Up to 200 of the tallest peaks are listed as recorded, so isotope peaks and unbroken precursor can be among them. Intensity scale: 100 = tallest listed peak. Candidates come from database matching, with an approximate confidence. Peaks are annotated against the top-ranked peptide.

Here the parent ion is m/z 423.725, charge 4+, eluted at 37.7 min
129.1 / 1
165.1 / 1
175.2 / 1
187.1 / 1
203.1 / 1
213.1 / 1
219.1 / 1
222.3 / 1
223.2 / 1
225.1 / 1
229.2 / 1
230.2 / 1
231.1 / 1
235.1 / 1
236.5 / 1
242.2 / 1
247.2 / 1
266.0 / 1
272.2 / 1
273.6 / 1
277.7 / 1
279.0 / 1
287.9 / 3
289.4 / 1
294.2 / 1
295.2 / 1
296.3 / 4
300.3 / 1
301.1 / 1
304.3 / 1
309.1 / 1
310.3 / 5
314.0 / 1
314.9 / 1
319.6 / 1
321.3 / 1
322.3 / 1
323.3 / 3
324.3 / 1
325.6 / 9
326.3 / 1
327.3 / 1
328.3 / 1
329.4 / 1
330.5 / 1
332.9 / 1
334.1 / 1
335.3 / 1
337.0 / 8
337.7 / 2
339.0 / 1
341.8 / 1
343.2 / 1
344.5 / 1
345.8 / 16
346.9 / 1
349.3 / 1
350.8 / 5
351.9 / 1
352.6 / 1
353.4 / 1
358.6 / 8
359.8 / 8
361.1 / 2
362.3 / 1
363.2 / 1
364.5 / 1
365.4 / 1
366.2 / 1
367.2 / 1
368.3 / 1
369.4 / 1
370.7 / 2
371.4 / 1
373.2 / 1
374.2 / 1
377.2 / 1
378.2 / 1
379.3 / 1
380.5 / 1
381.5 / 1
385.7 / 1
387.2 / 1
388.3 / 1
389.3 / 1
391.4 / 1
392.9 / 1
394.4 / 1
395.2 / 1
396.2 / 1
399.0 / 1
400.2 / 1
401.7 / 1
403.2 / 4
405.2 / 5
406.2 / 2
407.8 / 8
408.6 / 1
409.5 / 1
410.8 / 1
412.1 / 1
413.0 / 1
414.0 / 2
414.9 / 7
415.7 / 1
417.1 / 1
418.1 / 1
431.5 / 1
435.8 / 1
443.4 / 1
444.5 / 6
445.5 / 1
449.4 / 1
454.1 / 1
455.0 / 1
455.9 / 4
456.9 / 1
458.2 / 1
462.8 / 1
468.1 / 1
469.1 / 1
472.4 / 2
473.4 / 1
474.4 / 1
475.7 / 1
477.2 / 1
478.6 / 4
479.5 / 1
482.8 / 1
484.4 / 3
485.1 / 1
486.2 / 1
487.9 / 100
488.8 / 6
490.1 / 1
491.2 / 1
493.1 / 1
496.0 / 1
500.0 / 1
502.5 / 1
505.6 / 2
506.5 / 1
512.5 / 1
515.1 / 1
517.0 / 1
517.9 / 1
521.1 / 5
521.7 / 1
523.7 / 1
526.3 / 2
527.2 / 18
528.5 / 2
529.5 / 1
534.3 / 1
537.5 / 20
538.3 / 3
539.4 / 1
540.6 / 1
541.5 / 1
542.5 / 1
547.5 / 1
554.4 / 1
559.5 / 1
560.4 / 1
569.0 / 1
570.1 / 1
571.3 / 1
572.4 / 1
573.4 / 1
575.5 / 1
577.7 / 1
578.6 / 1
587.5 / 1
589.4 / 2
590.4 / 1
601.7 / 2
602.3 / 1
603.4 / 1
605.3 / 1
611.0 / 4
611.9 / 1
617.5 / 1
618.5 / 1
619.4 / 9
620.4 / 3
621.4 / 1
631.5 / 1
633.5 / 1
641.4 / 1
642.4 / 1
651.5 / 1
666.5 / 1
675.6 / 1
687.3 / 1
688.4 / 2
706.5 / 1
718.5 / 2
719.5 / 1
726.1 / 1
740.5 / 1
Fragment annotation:
b5++	310.3
y8+++	325.6
y9+++	358.6
b6++	359.8
y6++	370.7
b7++	403.2
y10+++	407.8
y8++	487.9
y13+++	527.2
y9++	537.5
y10++	611.0
b5	619.4
b5 isotope	620.4
Putative peptide: IKTEFVSM[+15.9949]VSHELR
Reliability: 99%
Formula: C74H122N20O23S; Order taken from the database: K2-E4, V9-R14

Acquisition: Sample details: run type: fraction series; organism: Methanosaeta and Candidatus Velamenicoccus archaeovorus (enrichment culture); material: cells; medium: methanogenic medium with limonene as carbon source; extract: 10 000 S pellet (10kS cells); fraction: gel slice 02. The protease here was trypsin. Fragmentation was carried out by CID, with LTQ Orbitrap Velos as the instrument. Fragment tolerance: 0.5 m/z.